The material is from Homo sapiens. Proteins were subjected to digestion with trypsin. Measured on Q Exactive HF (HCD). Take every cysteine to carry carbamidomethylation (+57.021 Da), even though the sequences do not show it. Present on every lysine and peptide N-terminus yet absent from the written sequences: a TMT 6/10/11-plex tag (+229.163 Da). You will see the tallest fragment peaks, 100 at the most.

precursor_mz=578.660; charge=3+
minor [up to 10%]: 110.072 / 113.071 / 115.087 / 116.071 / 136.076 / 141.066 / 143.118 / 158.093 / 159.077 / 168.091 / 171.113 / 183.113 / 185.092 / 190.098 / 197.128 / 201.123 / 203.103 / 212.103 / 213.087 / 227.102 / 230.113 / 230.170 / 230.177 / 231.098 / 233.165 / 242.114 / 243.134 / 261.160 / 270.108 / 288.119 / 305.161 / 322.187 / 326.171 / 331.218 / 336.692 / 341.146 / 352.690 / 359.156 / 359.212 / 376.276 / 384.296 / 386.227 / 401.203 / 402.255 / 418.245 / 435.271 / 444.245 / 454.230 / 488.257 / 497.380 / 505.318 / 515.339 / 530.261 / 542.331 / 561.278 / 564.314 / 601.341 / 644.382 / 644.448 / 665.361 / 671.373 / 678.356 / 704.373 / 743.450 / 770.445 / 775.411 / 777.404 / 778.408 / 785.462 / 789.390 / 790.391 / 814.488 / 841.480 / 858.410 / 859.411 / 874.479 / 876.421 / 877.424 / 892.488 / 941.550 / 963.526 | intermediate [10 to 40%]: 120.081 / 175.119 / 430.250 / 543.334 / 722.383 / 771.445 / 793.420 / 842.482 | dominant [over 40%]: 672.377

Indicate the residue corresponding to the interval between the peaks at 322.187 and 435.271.
Subtraction gives 113.084, which matches the residue mass of leucine or isoleucine (L/I) (113.084).

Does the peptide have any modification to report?
No, none to report.

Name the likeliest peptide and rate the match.
EALEVAVAGTELFR 99%

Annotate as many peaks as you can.
672.377  b4
771.445  b5
722.383  y6
842.482  b6
793.420  y7
543.334  b3
430.250  b2
120.081  imm F
175.119  y1
435.271  y3
644.382  a4
892.488  y8
305.161  y2-NH3
230.170  whole tag
359.212  b1
143.118  internal-VA-CO
270.108  internal-GTE-H2O
171.113  internal-VA
963.526  y9
743.450  a5
158.093  y1-NH3
322.187  y2
665.361  y5
704.373  y6-H2O
515.339  a3
233.165  internal-LF-CO
564.314  y4
288.119  internal-GTE
213.087  internal-TE-H2O
141.066  internal-GT-H2O
231.098  internal-TE
159.077  internal-GT
418.245  y3-NH3
775.411  y7-H2O
212.103  internal-AGT-H2O
359.156  internal-AGTE
402.255  a2
352.690  y6-H2O(2+)
261.160  internal-LF
331.218  a1
243.134  internal-LE
203.103  internal-TE-CO
814.488  a6
874.479  y8-H2O
401.203  internal-GTEL
230.113  internal-AGT
941.550  b7

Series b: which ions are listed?
b1, b2, b3, b4, b5, b6 and b7.